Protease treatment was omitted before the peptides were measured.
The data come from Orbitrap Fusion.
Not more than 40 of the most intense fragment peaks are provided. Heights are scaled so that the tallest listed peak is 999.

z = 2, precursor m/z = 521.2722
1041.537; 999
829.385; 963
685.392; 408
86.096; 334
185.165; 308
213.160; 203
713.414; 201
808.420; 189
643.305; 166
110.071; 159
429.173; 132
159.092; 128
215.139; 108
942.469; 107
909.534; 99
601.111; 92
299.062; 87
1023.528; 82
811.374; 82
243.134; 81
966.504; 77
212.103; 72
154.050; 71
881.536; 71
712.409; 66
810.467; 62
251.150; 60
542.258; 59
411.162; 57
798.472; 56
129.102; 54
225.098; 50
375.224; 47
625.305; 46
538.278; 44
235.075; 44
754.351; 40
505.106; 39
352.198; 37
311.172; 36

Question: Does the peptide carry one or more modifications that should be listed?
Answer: No, none to report.

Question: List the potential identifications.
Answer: VLWTLHSEG (confidence 99%)

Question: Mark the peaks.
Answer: 86.096 = L/I immonium, 110.071 = H immonium, 159.092 = W immonium, 185.165 = a2, 213.160 = b2, 215.139 = TL internal, 225.098 = HS internal, 251.150 = LH internal, 352.198 = TLH internal, 411.162 = y4-H2O, 429.173 = y4, 538.278 = WTLH internal, 542.258 = y5, 643.305 = y6, 811.374 = y7-H2O, 829.385 = y7, 942.469 = y8, 966.504 = b8, 1041.537 = parent

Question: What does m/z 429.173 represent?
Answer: You are looking at y4 at m/z 429.173, which corresponds to the last 4 residues (HSEG), charge 1+.

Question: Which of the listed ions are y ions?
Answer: y4, y5, y6, y7 and y8.

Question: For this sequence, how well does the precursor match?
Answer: The calculated m/z is 521.2718, so the error is +0.7 ppm.